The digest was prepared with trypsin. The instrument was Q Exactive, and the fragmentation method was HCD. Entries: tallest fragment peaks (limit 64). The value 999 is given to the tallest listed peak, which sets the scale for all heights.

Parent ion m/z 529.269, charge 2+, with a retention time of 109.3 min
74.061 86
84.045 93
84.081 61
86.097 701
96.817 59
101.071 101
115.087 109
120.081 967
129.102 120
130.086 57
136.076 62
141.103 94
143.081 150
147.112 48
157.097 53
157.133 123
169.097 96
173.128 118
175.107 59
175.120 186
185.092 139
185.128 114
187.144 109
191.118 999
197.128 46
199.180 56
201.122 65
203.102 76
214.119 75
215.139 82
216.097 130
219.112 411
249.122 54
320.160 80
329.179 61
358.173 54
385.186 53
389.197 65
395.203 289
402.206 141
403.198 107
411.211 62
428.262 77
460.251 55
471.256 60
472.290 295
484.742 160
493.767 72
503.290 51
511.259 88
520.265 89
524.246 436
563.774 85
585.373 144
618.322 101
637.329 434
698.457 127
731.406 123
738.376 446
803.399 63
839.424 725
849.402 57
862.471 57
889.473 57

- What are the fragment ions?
  175.12 -> y1 +R; 395.20 -> y3 +GY; 524.25 -> y4 +E; 637.33 -> y5 +L; 738.38 -> y6 +T; 839.42 -> y7 +T; 219.11 -> b2 +AF; 320.16 -> b3 +T; 411.21 -> y7-H2O++; 484.74 -> y8-H2O++; 403.20 -> b4-H2O; 191.12 -> a2; 520.27 -> p-H2O++; 175.11 -> internal TT-CO; 185.09 -> internal TT-H2O; 187.14 -> internal TL-CO; 197.13 -> internal TL-H2O; 203.10 -> internal TT; 215.14 -> internal TL; 249.12 -> internal FT; 74.06 -> T immonium; 84.05 -> E-H2O immonium; 86.10 -> L/I immonium; 120.08 -> F immonium; 136.08 -> Y immonium

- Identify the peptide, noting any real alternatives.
  AFTTLEGYR
Estimated confidence: near certain, 99%
Another precursor seems to contribute: AASQLIPLSR, 2+, precursor 528.31. Ions: 143.08 -> b2; 358.17 -> b4; 471.26 -> b5; 472.29 -> y4; 585.37 -> y5; 698.46 -> y6